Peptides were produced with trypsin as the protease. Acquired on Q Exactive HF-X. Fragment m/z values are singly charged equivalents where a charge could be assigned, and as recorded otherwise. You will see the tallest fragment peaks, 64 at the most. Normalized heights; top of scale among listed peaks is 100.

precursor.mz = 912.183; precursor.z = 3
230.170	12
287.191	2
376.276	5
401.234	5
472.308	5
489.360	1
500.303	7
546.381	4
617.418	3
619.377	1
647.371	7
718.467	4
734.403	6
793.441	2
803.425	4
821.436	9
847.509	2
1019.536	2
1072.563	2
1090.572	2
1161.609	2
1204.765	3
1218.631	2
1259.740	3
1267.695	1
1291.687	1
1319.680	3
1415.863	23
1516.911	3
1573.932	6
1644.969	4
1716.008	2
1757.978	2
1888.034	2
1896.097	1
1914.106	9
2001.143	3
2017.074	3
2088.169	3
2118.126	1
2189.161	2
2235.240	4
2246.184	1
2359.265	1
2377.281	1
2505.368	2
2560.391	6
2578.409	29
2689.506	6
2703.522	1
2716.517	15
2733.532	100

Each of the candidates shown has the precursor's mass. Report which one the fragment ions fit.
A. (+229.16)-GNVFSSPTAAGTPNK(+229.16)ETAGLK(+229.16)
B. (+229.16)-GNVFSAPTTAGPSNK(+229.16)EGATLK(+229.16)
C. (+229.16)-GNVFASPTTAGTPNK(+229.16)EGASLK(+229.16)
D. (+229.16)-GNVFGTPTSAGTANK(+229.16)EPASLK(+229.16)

(+229.16)-GNVFSSPTAAGTPNK(+229.16)ETAGLK(+229.16), choice A. Matching b and y ions: 33 for A, 17 for B, 10 for C and 18 for D.

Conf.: 0.99
Ions assigned: 230.170 [intact tag] | 287.191 [b1+] | 376.276 [y1+] | 401.234 [b2+] | 472.308 [a3+] | 489.360 [y2+] | 500.303 [b3+] | 546.381 [y3+] | 617.418 [y4+] | 619.377 [a4+] | 647.371 [b4+] | 718.467 [y5+] | 734.403 [b5+] | 793.441 [a6+] | 803.425 [b6-H2O+] | 821.436 [b6+] | 847.509 [y6+] | 1019.536 [b8+] | 1072.563 [b9-H2O+] | 1090.572 [b9+] | 1161.609 [b10+] | 1204.765 [y7+] | 1218.631 [b11+] | 1291.687 [a12+] | 1319.680 [b12+] | 1415.863 [y9+] | 1516.911 [y10+] | 1573.932 [y11+] | 1644.969 [y12+] | 1716.008 [y13+] | 1888.034 [b15+] | 1896.097 [y15-H2O+] | 1914.106 [y15+] | 2001.143 [y16+] | 2017.074 [b16+] | 2088.169 [y17+] | 2118.126 [b17+] | 2189.161 [b18+] | 2235.240 [y18+] | 2246.184 [b19+] | 2359.265 [b20+]